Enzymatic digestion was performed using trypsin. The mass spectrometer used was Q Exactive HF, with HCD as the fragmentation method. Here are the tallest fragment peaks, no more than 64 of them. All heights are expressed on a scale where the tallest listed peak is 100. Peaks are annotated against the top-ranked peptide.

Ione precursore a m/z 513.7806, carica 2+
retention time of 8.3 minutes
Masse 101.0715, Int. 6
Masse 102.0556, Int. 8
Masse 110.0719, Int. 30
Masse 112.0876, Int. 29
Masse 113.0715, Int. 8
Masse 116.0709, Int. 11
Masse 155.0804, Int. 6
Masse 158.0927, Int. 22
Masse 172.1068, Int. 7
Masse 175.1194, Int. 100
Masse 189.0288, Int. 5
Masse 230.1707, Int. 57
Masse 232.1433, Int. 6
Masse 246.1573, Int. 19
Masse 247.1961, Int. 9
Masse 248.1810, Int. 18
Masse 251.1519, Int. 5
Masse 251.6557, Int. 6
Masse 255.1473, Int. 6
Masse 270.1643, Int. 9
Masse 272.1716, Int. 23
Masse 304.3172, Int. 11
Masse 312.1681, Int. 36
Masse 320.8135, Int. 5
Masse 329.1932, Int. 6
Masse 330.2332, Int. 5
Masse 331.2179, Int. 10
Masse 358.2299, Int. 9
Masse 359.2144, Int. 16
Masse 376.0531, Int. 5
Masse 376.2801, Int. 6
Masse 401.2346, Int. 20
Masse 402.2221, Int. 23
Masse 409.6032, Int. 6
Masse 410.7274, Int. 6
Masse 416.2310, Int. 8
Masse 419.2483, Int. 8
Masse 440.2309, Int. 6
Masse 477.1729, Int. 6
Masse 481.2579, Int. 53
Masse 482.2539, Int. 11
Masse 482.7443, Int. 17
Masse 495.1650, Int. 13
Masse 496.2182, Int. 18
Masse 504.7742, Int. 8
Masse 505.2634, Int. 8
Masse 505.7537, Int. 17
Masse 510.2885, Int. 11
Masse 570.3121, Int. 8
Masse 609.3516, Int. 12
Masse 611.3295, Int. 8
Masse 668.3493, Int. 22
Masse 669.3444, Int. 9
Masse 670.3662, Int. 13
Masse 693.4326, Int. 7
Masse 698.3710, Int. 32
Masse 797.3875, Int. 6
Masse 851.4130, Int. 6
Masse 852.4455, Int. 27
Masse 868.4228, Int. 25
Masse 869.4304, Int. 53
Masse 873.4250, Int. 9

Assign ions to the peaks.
[(175.12, "y(1) +R"), (232.14, "y(2) +G"), (329.19, "y(3) +P"), (611.33, "y(6) +PGQ"), (668.35, "y(7) +G"), (359.21, "b(1) +[+229.1629]-E"), (416.23, "b(2) +G"), (570.31, "b(4) +PG"), (698.37, "b(5) +Q"), (852.45, "b(7) +PG"), (158.09, "y(1)-NH3"), (312.17, "y(3)-NH3"), (440.23, "y(4)-NH3"), (331.22, "a(1)"), (504.77, "prec-H2O++"), (505.26, "prec-NH3++"), (101.07, "imm Q"), (102.06, "imm E"), (112.09, "imm R-NH3"), (230.17, "cleaved tag")]

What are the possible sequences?
[+229.1629]-EGPGQPGR
Match confidence: firm, 99%
Alternative assignments: -

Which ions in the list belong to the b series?
b1, b2, b4, b5 and b7.

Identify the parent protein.
PHD and RING finger domain-containing protein 1 (Phrf1, Q63625), residues 722 to 729.